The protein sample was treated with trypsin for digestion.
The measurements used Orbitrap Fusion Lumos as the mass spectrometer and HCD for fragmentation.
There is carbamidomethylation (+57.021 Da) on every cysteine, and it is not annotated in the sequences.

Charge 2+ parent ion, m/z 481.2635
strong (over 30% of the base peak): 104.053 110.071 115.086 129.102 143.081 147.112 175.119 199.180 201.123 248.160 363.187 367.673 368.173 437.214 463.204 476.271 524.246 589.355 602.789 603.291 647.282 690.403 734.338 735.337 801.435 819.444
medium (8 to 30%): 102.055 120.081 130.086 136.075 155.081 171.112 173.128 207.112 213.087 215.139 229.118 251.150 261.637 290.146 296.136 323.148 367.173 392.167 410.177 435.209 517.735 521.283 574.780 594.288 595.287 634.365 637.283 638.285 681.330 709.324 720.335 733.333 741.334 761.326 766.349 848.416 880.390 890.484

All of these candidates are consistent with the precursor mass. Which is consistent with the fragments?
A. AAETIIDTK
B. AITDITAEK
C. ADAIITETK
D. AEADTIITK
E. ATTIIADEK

Candidate A.

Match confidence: very strong
Ion assignments: 102.055 is imm(E) | 115.086 is a2 | 129.102 is y1-H2O | 130.086 is y1-NH3 | 143.081 is b2 | 147.112 is y1 | 248.160 is y2 | 363.187 is y3 | 476.271 is y4 | 589.355 is y5 | 690.403 is y6 | 801.435 is y7-H2O | 819.444 is y7 | 890.484 is y8